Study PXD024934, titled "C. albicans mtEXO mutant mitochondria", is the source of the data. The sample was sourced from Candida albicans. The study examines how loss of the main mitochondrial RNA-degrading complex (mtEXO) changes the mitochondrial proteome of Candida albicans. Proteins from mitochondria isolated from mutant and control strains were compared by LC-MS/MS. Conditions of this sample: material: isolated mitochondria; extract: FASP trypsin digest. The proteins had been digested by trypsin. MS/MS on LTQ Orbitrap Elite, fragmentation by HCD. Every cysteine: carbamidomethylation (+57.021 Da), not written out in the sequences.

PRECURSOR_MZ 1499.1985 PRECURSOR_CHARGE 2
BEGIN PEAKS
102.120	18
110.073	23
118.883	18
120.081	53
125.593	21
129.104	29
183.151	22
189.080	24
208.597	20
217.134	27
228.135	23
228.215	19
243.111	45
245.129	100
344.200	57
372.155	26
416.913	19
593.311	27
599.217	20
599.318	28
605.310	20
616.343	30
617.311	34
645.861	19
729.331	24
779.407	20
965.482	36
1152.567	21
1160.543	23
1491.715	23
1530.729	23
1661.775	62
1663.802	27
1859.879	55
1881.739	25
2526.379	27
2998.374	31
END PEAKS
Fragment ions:
y5: 616.343
y6 +Y: 779.407
y7 +W: 965.482
y13: 1661.775
y15 +PT: 1859.879
b2 +NL: 228.135
b5 +FNQ: 617.311
y1-H2O: 129.104
y5-NH3: 599.318
b6-NH3: 729.331
int. NQE: 372.155
immonium F: 120.081
Likeliest peptide: NLFNQEMFNPTPQELNDWYQNQVK
Match probability: 0.90
Other contenders: n/a
Mods: none; Precursor mass error: +2.0 ppm; Organism: Candida albicans